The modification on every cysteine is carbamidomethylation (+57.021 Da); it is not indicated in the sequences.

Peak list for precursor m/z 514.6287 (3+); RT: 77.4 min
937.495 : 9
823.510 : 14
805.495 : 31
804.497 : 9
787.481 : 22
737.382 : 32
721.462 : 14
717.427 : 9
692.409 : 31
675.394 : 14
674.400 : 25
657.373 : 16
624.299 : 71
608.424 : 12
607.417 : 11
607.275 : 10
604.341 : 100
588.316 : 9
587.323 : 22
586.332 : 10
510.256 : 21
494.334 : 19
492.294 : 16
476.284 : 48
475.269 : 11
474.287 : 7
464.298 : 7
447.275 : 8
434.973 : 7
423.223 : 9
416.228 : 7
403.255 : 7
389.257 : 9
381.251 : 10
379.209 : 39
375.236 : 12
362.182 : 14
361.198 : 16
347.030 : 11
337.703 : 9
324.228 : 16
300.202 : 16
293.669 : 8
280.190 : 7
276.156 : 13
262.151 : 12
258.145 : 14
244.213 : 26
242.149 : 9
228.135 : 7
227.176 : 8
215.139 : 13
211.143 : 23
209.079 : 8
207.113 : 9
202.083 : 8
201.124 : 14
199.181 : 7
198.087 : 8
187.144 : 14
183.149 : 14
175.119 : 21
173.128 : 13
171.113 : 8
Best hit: QLHIISLINSFEK - 99%
Mass error: +1.9 ppm; Share of listed intensity explained: 46%; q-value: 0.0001; Taxon: Entamoeba histolytica; Precursor neutral mass: 1540.864 Da; Stretches of unproven order: Q1-L2, E12-K13
Fragment ions:
624.299,y5
379.209,b3
737.382,y6
805.495,b7
692.409,b6
674.400,b6-H2O
787.481,b7-H2O
510.256,y4
361.198,b3-H2O
492.294,b4
201.124,int IS
258.145,y2-H2O
362.182,b3-NH3
276.156,y2
173.128,int IS-CO
475.269,b4-NH3
607.275,y5-NH3
337.703,b6-H2O²⁺
242.149,b2
937.495,y8
423.223,y3
202.083,int NS
227.176,int II
199.181,int II-CO
403.255,b7²⁺
474.287,b4-H2O
464.298,a4
228.135,int IN
Probable co-eluting peptide: IPIIGINTLQTISR, charge 3, m/z 513.65; its peaks: y1 175.119, b2 211.143, y2 262.151, b3 324.228, y3 375.236, y4 476.284, b5 494.334, y5 604.341, b6 607.417, y6 717.427, b7 721.462

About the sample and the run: The sample under study is from Entamoeba histolytica HM-1:IMSS. Experimental condition: strain: HM-1:IMSS; material: trophozoites; genotype: HA-EhRacM overexpression; treatment: DSP crosslinking; medium: BIS medium; extract: anti-HA co-immunoprecipitation eluate. Proteins were cut into peptides with trypsin. Spectrometer: Orbitrap Fusion Lumos.